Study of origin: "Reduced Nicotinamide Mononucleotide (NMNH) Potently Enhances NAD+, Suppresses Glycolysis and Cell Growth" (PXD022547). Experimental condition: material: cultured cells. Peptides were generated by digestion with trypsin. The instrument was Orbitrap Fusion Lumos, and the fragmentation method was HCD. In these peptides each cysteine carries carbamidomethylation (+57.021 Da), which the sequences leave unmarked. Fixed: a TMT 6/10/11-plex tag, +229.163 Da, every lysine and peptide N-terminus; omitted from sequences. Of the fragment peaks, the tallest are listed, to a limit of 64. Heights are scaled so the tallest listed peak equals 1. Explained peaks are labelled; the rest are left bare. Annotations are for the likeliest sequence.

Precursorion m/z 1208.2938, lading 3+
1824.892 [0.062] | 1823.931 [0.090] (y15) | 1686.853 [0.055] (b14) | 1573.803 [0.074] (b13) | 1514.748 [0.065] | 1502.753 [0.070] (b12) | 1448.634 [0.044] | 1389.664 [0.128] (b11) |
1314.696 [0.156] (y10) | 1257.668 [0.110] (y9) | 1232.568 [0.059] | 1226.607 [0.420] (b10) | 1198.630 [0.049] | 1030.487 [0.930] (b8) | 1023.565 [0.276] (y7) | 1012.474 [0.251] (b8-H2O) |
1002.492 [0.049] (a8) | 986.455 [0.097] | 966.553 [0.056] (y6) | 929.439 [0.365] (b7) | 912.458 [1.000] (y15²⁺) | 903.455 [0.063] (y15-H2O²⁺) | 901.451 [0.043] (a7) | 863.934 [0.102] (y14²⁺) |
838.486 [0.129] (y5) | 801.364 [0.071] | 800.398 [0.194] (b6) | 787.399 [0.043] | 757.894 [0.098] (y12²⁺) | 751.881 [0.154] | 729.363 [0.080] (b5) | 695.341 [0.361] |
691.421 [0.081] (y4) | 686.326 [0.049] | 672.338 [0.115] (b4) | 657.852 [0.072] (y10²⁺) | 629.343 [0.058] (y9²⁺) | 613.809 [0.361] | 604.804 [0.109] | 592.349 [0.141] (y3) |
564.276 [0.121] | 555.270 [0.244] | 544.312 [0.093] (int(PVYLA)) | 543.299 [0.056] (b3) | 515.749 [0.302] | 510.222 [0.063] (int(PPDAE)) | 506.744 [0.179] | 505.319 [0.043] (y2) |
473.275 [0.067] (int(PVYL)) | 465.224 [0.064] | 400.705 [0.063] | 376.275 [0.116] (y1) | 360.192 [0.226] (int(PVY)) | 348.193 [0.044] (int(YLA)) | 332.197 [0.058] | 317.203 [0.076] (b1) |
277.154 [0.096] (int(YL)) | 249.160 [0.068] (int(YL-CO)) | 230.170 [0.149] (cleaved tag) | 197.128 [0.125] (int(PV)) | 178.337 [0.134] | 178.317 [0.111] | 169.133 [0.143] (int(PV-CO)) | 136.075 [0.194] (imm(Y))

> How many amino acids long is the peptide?
Residue count: 30.

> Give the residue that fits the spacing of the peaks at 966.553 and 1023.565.
With a residue mass of 57.021, glycine (G) matches the gap of 57.012.

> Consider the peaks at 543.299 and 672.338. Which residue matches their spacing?
Taking the difference yields 129.039, in agreement with glutamate (E), residue mass 129.043.

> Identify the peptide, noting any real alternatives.
SPEEGAETPVYLALLPPDAEGPHGQFVSEK
Probability: 0.99
Runners-up: none

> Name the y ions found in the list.
y1, y2, y3, y4, y5, y6, y7, y9, y10, y12, y14 and y15.